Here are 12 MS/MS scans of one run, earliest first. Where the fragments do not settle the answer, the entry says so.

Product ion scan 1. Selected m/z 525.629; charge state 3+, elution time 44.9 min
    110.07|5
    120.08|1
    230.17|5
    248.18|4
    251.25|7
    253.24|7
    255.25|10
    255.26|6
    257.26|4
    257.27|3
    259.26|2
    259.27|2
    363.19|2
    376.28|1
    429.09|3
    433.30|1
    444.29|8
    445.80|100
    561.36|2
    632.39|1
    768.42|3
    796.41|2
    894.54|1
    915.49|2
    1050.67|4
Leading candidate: (+229.16)-HQTEAFAGAGK(+229.16) [90%]
Bonds covered: 6 of 10
Fragment matches: 230.17 = whole tag, 110.07 = immonium H, 768.42 = a5, 561.36 = y4, 796.41 = b5, 363.19 = b4²⁺, 632.39 = y5, 120.08 = immonium F, 433.30 = y2, 376.28 = y1

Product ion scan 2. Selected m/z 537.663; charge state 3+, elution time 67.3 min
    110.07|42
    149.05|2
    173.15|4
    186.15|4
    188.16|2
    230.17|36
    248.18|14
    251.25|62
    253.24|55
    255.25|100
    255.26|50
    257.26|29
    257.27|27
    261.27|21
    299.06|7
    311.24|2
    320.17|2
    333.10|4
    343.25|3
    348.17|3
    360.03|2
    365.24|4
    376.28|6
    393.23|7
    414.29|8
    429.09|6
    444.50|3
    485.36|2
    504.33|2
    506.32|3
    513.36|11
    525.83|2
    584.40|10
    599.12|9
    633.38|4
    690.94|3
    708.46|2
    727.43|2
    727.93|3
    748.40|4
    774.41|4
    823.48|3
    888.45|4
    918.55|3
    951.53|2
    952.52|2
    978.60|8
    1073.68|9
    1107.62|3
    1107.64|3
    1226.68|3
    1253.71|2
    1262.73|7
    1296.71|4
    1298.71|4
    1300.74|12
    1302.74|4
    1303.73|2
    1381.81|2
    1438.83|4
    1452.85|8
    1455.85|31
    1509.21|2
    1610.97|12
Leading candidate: (+229.16)-YLK(+229.16)DEQK(+229.16) [45%] or (+229.16)-YIK(+229.16)DEQK(+229.16) [45%]
These differ only by I and L, which have the same mass.
Fragment matches (best match): 230.17 = whole tag, 1610.97 = p, 978.60 = b4, 393.23 = b1, 376.28 = y1, 633.38 = y3, 748.40 = y4, 365.24 = a1, 1107.64 = b5, 506.32 = b2, 504.33 = y2

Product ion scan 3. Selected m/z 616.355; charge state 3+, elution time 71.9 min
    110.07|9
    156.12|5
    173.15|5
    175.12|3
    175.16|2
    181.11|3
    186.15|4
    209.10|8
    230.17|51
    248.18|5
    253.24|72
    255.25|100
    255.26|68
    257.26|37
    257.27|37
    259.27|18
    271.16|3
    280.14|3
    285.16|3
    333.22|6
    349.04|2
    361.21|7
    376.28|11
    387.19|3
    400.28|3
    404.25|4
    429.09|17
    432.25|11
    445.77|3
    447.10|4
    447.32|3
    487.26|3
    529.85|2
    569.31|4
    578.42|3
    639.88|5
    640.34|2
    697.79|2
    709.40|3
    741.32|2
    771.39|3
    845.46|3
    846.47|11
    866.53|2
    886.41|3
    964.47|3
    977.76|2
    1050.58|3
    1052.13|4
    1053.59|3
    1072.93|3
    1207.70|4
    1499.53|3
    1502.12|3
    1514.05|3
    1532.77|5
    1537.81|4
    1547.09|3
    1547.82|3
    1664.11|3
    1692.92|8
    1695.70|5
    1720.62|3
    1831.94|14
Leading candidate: (+229.16)-MAHAMDEVK(+229.16)K(+229.16) [90%]
Bonds covered: 7 of 9
Fragment matches: 230.17 = whole tag, 376.28 = y1, 432.25 = b2, 110.07 = immonium H, 361.21 = b1, 333.22 = a1, 639.88 = y7²⁺, 404.25 = a2, 569.31 = b3, 1207.70 = y6, 886.41 = b6, 285.16 = b3²⁺, 771.39 = b5, 640.34 = b4

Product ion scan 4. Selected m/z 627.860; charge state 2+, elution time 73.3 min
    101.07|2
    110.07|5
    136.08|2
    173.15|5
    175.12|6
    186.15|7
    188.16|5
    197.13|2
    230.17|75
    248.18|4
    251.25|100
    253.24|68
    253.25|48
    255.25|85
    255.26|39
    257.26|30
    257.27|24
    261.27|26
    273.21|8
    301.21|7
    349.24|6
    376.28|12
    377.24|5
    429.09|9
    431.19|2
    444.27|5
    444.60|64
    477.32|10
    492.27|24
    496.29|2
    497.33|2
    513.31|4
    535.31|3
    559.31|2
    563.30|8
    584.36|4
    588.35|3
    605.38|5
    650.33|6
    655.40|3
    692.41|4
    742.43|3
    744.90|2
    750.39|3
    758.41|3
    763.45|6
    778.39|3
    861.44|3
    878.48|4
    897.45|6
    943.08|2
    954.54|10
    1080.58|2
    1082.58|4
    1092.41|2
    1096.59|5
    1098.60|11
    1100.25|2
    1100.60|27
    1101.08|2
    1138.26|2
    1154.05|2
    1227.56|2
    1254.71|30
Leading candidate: (+229.16)-FDASQTK(+229.16) [90%]
Bonds covered: 6 of 6
Fragment matches: 230.17 = whole tag, 1254.71 = p, 492.27 = b2, 376.28 = y1, 477.32 = y2, 563.30 = b3, 650.33 = b4, 349.24 = a1, 763.45 = y5, 377.24 = b1, 605.38 = y3, 878.48 = y6, 692.41 = y4, 778.39 = b5, 588.35 = y3-NH3, 750.39 = a5, 535.31 = a3, 101.07 = immonium Q

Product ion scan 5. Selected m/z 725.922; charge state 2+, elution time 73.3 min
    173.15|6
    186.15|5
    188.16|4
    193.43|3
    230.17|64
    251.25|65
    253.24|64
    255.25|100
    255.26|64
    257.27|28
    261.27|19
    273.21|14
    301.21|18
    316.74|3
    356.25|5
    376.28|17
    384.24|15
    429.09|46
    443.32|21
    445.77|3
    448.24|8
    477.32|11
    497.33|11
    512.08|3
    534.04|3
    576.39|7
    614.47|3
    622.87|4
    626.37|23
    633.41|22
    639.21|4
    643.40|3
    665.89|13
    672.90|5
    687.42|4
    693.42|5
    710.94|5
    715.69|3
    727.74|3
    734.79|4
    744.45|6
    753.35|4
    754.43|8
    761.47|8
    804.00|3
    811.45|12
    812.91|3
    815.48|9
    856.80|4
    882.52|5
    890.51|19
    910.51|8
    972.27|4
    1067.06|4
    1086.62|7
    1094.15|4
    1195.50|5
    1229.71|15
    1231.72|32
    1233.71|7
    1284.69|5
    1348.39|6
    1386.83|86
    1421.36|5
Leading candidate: (+229.16)-AM(+15.99)IEQGVTK(+229.16) [90%]
Bonds covered: 8 of 8
Fragment matches: 230.17 = whole tag, 626.37 = b4-CH4SO, 633.41 = y4, 890.51 = y6, 301.21 = b1, 376.28 = y1, 384.24 = b2-CH4SO, 273.21 = a1, 811.45 = b6-CH4SO, 497.33 = b3-CH4SO, 477.32 = y2, 448.24 = b2, 754.43 = b5-CH4SO, 910.51 = b7-CH4SO, 761.47 = y5, 576.39 = y3, 744.45 = y5-NH3

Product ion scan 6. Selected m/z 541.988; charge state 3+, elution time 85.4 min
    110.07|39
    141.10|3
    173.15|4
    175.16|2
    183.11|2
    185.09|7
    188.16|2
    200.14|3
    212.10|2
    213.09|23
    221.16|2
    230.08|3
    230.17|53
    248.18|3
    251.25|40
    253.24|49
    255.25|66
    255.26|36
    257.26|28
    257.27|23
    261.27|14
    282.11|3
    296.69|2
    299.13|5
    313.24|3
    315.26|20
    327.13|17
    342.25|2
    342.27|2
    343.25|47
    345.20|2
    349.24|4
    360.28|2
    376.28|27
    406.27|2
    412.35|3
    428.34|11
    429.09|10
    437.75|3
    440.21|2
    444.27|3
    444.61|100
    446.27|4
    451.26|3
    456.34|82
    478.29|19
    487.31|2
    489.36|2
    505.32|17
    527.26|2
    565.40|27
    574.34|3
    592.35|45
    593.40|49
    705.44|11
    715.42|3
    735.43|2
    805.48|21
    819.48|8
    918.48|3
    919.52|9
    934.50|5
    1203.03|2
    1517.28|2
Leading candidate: (+229.16)-LLHPDNLSEK(+229.16) [99%]
Bonds covered: 9 of 9
Fragment matches: 456.34 = b2, 230.17 = whole tag, 593.40 = b3, 343.25 = b1, 592.35 = y3, 110.07 = immonium H, 376.28 = y1, 565.40 = a3, 213.09 = internal PD, 805.48 = b5, 315.26 = a1, 327.13 = internal PDN, 505.32 = y2, 705.44 = y4, 428.34 = a2, 919.52 = b6, 819.48 = y5, 185.09 = internal PD-CO, 934.50 = y6, 451.26 = b6-H2O²⁺, 574.34 = y3-H2O, 230.08 = internal DN, 487.31 = y2-H2O, 440.21 = internal PDNL

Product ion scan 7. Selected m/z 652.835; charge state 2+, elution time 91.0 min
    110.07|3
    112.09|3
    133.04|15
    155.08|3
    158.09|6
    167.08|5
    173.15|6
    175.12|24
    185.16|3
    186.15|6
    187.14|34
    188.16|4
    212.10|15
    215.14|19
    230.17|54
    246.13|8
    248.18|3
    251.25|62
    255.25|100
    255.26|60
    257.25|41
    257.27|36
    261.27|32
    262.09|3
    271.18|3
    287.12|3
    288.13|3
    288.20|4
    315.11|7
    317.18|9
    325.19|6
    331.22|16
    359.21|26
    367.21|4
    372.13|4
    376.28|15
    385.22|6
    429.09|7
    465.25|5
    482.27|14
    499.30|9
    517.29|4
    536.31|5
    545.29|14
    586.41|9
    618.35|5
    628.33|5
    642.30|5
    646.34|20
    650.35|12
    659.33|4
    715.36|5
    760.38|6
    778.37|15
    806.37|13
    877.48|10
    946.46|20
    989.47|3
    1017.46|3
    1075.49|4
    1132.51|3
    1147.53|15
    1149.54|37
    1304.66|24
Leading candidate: (+229.16)-EWTC(+57.02)PNLR [99%]
Bonds covered: 6 of 7
Fragment matches: 230.17 = whole tag, 359.21 = b1, 175.12 = y1, 1304.66 = p, 646.34 = b3, 946.46 = y7, 331.22 = a1, 133.04 = immonium C(cam), 778.37 = a4, 482.27 = y4-NH3, 545.29 = b2, 806.37 = b4, 499.30 = y4, 325.19 = internal PNL, 158.09 = y1-NH3, 385.22 = y3-NH3, 760.38 = y6, 618.35 = a3, 628.33 = b3-H2O, 642.30 = y5-NH3, 659.33 = y5, 288.20 = y2, 372.13 = internal C(+57.02)PN, 517.29 = a2, 271.18 = y2-NH3, 112.09 = immonium R-NH3, 989.47 = a6, 1017.46 = b6

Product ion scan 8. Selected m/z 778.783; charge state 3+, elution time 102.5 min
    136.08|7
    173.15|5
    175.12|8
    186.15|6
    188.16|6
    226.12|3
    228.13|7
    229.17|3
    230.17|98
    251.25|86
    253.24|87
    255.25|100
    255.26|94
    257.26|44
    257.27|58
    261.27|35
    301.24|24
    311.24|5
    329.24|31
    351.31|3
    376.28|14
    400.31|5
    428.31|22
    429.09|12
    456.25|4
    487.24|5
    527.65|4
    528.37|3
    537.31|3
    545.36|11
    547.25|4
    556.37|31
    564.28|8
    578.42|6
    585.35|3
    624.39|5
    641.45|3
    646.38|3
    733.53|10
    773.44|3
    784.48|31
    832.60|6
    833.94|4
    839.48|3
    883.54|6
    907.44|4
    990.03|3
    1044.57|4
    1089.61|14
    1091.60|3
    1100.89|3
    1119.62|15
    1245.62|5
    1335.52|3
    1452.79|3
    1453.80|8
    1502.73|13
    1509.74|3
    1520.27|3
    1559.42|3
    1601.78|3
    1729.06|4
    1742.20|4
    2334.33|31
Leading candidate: (+229.16)-VVQLDVC(+57.02)SDEQVK(+229.16)K(+229.16) [99%]
Bonds covered: 10 of 13
Fragment matches: 230.17 = whole tag, 556.37 = b3, 784.48 = b5, 2334.33 = p, 329.24 = b1, 301.24 = a1, 428.31 = b2, 376.28 = y1, 1502.73 = b11, 545.36 = y5²⁺, 733.53 = y2, 883.54 = b6, 832.60 = y3, 400.31 = a2, 1245.62 = b9, 456.25 = internal VQLD, 646.38 = y7²⁺, 528.37 = a3

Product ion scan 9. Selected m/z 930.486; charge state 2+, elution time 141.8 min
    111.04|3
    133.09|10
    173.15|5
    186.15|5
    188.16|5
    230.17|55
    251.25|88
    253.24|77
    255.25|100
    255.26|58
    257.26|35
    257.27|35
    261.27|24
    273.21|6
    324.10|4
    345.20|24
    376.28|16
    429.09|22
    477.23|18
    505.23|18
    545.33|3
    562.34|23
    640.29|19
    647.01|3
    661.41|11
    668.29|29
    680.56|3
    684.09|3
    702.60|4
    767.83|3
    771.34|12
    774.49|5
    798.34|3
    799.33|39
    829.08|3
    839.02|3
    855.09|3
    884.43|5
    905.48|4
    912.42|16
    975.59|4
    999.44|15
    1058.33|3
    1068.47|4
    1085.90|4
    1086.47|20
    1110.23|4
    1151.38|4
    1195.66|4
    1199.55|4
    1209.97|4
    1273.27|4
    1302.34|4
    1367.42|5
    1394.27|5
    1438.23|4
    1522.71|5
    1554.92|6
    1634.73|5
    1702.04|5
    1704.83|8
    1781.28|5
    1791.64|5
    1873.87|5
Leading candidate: (+229.16)-DC(+57.02)YMLSSLVGEK(+229.16) [99%]
Bonds covered: 10 of 11
Fragment matches: 230.17 = whole tag, 799.33 = b4, 668.29 = b3, 345.20 = b1, 562.34 = y3, 1086.47 = b7, 640.29 = a3, 505.23 = b2, 477.23 = a2, 912.42 = b5, 376.28 = y1, 999.44 = b6, 771.34 = a4, 661.41 = y4, 774.49 = y5, 1199.55 = b8, 1068.47 = b7-H2O

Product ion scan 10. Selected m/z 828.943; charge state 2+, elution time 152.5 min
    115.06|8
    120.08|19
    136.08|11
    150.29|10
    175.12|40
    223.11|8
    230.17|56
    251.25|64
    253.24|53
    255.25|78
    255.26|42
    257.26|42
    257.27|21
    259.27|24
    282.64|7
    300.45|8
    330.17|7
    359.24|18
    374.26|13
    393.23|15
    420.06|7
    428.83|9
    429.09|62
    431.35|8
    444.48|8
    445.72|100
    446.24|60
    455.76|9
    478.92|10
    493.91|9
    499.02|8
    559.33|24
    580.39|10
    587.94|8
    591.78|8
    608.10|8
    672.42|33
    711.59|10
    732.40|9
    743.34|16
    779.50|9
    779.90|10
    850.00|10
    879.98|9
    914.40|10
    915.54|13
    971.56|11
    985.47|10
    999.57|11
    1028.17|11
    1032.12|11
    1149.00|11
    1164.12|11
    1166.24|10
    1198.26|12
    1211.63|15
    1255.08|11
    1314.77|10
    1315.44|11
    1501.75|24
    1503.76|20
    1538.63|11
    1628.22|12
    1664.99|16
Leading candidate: (+229.16)-TDLLLEGFNSYR [99%]
Bonds covered: 6 of 11
Fragment matches: 446.24 = b2, 230.17 = whole tag, 175.12 = y1, 672.42 = b4, 559.33 = b3, 120.08 = immonium F, 743.34 = y6, 1211.63 = y10, 971.56 = b7, 136.08 = immonium Y, 985.47 = y8

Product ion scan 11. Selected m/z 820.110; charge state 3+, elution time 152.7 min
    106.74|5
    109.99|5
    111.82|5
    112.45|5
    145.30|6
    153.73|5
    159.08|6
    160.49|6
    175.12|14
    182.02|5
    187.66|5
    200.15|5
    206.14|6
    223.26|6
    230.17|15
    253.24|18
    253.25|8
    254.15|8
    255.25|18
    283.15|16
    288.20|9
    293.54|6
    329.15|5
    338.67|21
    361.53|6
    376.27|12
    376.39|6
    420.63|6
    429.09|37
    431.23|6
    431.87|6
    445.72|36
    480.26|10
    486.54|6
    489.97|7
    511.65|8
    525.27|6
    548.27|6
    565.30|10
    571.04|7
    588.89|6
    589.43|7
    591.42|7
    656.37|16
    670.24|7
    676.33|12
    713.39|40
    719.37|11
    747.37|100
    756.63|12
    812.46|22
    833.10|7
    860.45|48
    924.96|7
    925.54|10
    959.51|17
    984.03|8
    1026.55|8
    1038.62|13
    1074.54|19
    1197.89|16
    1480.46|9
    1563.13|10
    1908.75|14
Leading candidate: (+229.16)-ASC(+57.02)QAIVDTGTSLIVGPAAEIR [99%]
Bonds covered: 13 of 21
Fragment matches: 747.37 = b5, 860.45 = b6, 713.39 = y7, 812.46 = y8, 1074.54 = b8, 959.51 = b7, 656.37 = y6, 230.17 = whole tag, 175.12 = y1, 1038.62 = y10, 676.33 = b4, 719.37 = a5, 925.54 = y9, 288.20 = y2, 254.15 = internal VGP, 548.27 = b3, 159.08 = internal TG

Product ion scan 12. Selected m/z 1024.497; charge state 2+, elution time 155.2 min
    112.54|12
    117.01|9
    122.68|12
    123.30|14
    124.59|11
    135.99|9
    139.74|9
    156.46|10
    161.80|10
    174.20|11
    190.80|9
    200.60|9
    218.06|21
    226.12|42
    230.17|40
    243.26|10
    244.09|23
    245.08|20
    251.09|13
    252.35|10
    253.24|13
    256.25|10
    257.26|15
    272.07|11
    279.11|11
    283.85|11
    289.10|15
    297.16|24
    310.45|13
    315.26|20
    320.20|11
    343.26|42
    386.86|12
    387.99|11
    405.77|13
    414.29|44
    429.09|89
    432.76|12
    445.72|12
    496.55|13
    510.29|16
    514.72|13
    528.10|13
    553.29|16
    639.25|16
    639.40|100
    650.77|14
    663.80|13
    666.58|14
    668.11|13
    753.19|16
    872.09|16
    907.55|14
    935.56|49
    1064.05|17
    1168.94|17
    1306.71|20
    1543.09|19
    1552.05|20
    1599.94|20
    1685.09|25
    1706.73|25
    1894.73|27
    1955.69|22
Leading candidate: (+229.16)-IAPQPQAITSAMMGC(+57.02)QD [90%]
Bonds covered: 4 of 16
Fragment matches: 639.40 = b4, 935.56 = b7, 414.29 = b2, 343.26 = b1, 230.17 = whole tag, 297.16 = internal APQ, 244.09 = y2-H2O, 245.08 = y2-NH3, 315.26 = a1, 907.55 = a7

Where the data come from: The biological material was derived from Cyprinodon variegatus. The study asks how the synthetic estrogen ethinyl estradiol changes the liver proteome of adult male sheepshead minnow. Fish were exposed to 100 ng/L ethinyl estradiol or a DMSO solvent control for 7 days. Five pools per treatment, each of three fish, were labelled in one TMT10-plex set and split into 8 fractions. Conditions of this sample: run type: fraction series; material: liver; sex: male; TMT mix: 5 ethinyl estradiol 100 ng/L pools and 5 solvent control (DMSO) pools; time: 7 days exposure. Peptides were produced with trypsin as the protease. Spectrometer: LTQ Orbitrap Elite.